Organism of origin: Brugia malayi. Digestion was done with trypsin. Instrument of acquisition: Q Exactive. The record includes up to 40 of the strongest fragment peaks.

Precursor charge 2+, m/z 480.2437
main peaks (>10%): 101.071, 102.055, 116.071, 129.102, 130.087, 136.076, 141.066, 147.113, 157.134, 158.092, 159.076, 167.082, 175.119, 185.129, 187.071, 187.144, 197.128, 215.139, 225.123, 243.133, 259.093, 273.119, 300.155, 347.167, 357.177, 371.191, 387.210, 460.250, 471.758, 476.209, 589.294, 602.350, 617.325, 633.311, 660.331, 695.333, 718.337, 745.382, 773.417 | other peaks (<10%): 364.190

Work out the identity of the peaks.
175.119,y1
347.167,y3
476.209,y4
589.294,y5
660.331,y6
773.417,y7
387.210,y7^2
187.071,b2
300.155,b3
371.191,b4
158.092,y1-NH3
273.119,y2-NH3
159.076,a2
157.134,int IA-CO
185.129,int IA
215.139,int EI-CO
225.123,int EI-H2O
243.133,int EI
102.055,imm E

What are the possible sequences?
GEIALEGDR
Confidence in the match: 99%
Competing matches: none close

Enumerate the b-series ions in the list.
b2, b3 and b4.

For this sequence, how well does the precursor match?
By calculation the m/z is 480.2433, which means an error of +0.9 ppm.

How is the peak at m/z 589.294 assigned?
m/z: 589.294 | Ion: y5 | Description: the last 5 residues (LEGDR), charge 1+